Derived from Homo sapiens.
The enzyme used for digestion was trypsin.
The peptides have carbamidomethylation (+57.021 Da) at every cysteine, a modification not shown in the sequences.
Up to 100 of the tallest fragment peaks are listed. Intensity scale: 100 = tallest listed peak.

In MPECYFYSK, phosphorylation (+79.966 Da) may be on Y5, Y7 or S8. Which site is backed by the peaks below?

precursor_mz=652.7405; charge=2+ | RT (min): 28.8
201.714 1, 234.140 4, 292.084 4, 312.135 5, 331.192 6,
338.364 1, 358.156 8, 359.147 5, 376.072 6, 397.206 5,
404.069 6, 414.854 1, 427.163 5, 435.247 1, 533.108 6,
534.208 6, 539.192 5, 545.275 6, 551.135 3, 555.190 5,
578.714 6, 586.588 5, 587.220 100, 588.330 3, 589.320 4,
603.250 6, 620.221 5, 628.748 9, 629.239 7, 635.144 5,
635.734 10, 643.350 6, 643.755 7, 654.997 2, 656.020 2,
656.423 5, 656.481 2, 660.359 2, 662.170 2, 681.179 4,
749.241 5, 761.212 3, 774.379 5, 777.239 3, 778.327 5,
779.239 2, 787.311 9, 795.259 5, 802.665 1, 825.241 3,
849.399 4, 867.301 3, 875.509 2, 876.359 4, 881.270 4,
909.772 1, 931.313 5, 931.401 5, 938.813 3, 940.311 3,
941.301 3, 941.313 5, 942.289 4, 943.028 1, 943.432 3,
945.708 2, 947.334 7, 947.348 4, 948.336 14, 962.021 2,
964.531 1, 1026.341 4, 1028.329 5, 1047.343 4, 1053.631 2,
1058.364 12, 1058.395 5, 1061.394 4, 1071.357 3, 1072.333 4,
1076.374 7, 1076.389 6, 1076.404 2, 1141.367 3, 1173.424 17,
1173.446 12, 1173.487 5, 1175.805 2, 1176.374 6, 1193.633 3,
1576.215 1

Y5 is the modified position, so the peptide reads MPECY(ph)FYSK. y3 at 397.206 and b5 at 761.212 will fit Y5 but will not fit Y7. The ion evidence from y2 at 234.140, y3 at 397.206 and b5 at 761.212 matches a modified Y5 and not a modification on S8.

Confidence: confident
Assigned peaks:
y2: 234.140
y3: 397.206
y5: 787.311
y6: 947.334
y7: 1076.374
y8: 1173.424
y8(2+): 587.220
b5: 761.212
y7-H2O: 1058.364
y8-NH3(2+): 578.714
ECY(ph) internal: 533.108
CY(ph)F internal: 551.135